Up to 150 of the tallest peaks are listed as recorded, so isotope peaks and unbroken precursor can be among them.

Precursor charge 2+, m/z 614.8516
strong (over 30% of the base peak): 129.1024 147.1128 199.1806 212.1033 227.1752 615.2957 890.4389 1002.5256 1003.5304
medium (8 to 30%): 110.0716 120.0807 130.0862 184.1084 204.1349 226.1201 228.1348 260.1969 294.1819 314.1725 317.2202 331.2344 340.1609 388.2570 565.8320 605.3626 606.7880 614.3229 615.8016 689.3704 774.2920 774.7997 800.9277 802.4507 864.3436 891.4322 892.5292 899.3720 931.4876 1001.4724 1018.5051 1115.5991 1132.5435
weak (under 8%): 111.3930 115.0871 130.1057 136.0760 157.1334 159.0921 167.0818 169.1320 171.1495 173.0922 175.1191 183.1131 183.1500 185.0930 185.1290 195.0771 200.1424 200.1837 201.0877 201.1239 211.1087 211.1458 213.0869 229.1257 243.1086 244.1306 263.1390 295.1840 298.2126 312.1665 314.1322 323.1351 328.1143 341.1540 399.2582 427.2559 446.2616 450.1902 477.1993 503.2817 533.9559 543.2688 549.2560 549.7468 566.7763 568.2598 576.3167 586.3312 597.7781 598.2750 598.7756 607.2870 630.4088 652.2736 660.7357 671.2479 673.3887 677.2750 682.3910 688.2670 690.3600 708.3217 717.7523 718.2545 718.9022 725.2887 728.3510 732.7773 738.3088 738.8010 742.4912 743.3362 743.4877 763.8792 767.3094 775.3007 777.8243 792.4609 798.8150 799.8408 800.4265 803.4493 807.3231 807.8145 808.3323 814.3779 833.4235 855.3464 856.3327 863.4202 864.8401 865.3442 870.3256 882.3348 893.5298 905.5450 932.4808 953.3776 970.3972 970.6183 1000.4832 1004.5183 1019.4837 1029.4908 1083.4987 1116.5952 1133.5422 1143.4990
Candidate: IIAELWDAGIK
ID confidence: 99%
Close rivals: none found
Modified residues: none
Chemical formula: C58H93N13O16
Protein: Histidine--tRNA ligase, mitochondrial (Hars2, Q99KK9)
Precursor neutral mass: 1227.689 Da
Residues the ladder does not order: L5-W6
Peak assignments: 1002.5256 (y9), 199.1806 (a2), 129.1024 (y1-H2O), 1003.5304 (y9 13C), 147.1128 (y1), 227.1752 (b2), 130.0862 (y1-NH3), 931.4876 (y8), 802.4507 (y7), 388.2570 (y4), 1115.5991 (y10), 314.1725 (int IAE), 317.2202 (y3), 260.1969 (y2), 503.2817 (y5), 1116.5952 (y10 13C), 298.2126 (b3), 803.4493 (y7 13C), 200.1837 (a2 13C), 427.2559 (b4), 159.0921 (W immonium), 130.1057 (y1-H2O 13C), 399.2582 (a4)

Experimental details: Taxon: Mus musculus. The enzyme used for digestion was trypsin. Instrument: Orbitrap Exploris 480 (fragmentation by HCD).